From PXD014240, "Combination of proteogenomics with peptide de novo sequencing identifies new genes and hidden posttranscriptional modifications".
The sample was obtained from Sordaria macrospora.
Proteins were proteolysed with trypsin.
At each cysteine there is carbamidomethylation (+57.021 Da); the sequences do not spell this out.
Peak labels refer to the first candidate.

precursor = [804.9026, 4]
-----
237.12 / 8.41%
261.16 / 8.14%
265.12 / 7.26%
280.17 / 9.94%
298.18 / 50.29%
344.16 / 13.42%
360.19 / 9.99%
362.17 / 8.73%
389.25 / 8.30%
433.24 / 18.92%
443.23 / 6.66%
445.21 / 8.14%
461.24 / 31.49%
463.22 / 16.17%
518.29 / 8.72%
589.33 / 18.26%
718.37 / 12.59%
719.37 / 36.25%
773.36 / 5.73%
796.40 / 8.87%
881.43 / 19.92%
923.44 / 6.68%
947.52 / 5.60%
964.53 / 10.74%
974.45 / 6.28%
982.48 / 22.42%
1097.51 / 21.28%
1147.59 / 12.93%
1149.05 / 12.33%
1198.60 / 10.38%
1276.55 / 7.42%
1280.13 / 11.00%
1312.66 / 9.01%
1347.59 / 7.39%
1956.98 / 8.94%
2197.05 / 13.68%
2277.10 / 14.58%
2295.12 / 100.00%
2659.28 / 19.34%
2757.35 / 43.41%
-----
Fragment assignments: {"internal TY-CO": 237.12, "y2": 261.16, "internal TY": 265.12, "b3-H2O": 280.17, "b3": 298.18, "internal YPT-H2O": 344.16, "internal PVY": 360.19, "internal YPT": 362.17, "y3": 389.25, "a4": 433.24, "b4-H2O": 443.23, "b4": 461.24, "internal PTYT": 463.22, "y4": 518.29, "y5": 589.33, "y6": 718.37, "y7": 881.43, "y8": 982.48, "y9": 1097.51, "b11-H2O": 1198.60, "y19": 2197.05, "y20-NH3": 2277.10, "y23": 2659.28}
Proposed sequence: TPVYPTYTPPVRPAVTESYDTYEAEKNK, probability 99%
Molecular formula: C146H218N34O48 | Calculated monoisotopic mass: 3215.5663 Da | Precursor mass error: +4.7 ppm | Bond coverage: 12 of 27 | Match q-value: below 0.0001 | Source protein: Coatomer subunit delta (SMACR_01924, A0A8S8ZHH7) | Location: 184-211 | Taxon: Sordaria macrospora | Measured neutral mass: 3215.581 Da